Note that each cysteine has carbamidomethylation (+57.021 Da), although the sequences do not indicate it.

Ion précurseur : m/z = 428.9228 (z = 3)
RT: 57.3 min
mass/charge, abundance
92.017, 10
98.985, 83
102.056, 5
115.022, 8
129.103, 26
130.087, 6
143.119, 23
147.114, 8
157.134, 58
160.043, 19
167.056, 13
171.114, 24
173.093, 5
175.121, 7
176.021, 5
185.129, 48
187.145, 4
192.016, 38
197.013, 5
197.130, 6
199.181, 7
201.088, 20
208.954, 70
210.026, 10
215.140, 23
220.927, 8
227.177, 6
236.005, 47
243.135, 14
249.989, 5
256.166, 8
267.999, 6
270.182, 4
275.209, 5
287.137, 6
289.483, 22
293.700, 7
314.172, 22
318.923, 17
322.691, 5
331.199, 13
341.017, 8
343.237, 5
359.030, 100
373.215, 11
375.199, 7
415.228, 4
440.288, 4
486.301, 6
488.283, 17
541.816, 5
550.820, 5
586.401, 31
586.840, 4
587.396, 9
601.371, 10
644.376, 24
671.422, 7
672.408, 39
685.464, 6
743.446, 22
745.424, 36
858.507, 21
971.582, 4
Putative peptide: IAEILTGGAKPSK
Match probability: 0.99
Lower-ranked matches: none
Modifications: none
Monoisotopic mass: 1283.7449 Da
Precursor error: +1.3 ppm
Matched intensity: 27%
Backbone bonds with an ion: 7 of 12
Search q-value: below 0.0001
Ions assigned:
102.056 Imm-E
129.103 y1-H2O
130.087 y1-NH3
147.114 y1
157.134 a2
185.129 b2
287.137 int. TGGA
314.172 b3
322.691 y7 2+
331.199 y3
373.215 y8 2+
486.301 y10 2+
541.816 y11-H2O 2+
550.820 y11 2+
644.376 y7
745.424 y8
858.507 y9

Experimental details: The peptides result from digestion with trypsin. Spectra were acquired on Q Exactive.